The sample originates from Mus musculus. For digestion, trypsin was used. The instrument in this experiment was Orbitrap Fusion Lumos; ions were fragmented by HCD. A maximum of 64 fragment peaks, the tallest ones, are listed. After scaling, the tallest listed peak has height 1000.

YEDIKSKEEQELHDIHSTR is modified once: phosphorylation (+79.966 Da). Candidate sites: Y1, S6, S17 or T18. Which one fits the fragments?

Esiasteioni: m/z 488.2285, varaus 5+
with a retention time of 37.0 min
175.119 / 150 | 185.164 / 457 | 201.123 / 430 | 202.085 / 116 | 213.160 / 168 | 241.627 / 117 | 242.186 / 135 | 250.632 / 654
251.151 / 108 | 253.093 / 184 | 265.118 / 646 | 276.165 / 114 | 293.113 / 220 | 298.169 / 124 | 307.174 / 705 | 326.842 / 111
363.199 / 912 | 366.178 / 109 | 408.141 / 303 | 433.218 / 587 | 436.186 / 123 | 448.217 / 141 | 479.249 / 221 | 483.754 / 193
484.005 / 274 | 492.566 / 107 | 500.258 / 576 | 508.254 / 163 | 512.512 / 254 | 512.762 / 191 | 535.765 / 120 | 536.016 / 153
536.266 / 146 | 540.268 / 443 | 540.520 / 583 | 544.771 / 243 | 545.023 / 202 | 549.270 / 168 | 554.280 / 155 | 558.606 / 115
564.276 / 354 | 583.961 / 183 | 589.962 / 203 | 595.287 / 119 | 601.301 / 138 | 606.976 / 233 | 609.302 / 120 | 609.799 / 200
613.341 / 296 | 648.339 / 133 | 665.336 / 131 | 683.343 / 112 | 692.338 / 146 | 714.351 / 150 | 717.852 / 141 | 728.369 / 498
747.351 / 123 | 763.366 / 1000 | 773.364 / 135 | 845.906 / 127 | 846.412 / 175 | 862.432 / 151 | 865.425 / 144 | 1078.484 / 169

ion(s): b2 at 293.113 and b3 at 408.141 | fits: S6 | does not fit: Y1. A fit to y4(2+) at 250.632, y5(2+) at 307.174 and y3 at 363.199 is obtained with S6 and not with S17. y4(2+) at 250.632, y5(2+) at 307.174 and y3 at 363.199 can be matched with the modification on S6, but not with it on T18. Site = S6; peptide = YEDIKS[+79.9663]KEEQELHDIHSTR.

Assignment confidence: very high
Labelled peaks: y1 at 175.119; y4-H2O(2+) at 241.627; internal IK at 242.186; y4(2+) at 250.632; internal LH at 251.151; internal HD at 253.093; a2 at 265.118; y2 at 276.165; b2 at 293.113; y5-H2O(2+) at 298.169; y5(2+) at 307.174; y8(3+) at 326.842; y3 at 363.199; internal LHD at 366.178; b3 at 408.141; y7(2+) at 433.218; y4 at 500.258; internal QELH at 508.254; y9(2+) at 554.280; y10-H2O(2+) at 609.302; y10-NH3(2+) at 609.799; y5 at 613.341; y6 at 728.369; y12(2+) at 747.351; y14-H3PO4(2+) at 845.906; y14-H3PO4(2+) 13C at 846.412; y7 at 865.425
Probable co-eluting peptide: LVDVIC[+57.0215]EK/2 at m/z 488.26, with b2 at 213.160; y3 at 436.186; y4 at 549.270; y5 at 648.339; y6 at 763.366; y7 at 862.432